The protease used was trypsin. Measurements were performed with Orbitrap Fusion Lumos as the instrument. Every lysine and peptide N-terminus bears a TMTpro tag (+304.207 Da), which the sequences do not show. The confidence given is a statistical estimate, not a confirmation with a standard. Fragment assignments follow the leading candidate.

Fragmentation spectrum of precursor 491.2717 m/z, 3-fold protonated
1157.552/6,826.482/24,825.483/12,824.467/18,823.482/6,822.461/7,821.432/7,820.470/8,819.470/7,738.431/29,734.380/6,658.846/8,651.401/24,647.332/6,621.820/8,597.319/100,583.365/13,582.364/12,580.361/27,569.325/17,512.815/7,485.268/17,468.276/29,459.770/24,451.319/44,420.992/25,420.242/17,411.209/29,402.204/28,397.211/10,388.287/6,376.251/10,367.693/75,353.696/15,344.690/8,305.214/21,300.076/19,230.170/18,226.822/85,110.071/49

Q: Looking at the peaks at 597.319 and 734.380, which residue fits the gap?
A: A difference of 137.061 is observed; it matches histidine (H), residue mass 137.059.

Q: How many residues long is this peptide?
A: Peptide length = 7 residues.

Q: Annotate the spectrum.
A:
- y_1 +K, 451.32
- y_2 +Q[Deamidated], 580.36
- y_3 +A, 651.40
- y_4 +S, 738.43
- b_1 +Y, 468.28
- b_2 +E, 597.32
- b_3 +H, 734.38
- b_3++, 367.69
- b_4++ +S, 411.21
- b_4-H2O++, 402.20
- a_2, 569.33
- precursor-H2O+++, 485.27
- immonium H, 110.07
- tag ion, 305.21

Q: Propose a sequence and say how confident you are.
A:
* YEHSAQ[Deamidated]K 0.99

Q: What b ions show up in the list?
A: b1, b2, b3 and b4.

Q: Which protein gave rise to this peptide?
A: Asparaginase (Bd2485, Q6MKB9), residues 188 to 194.

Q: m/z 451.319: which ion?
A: Assignment for m/z 451.319: y_1, i.e. the last residue (K), charge 1+.

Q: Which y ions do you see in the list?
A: y1, y2, y3 and y4.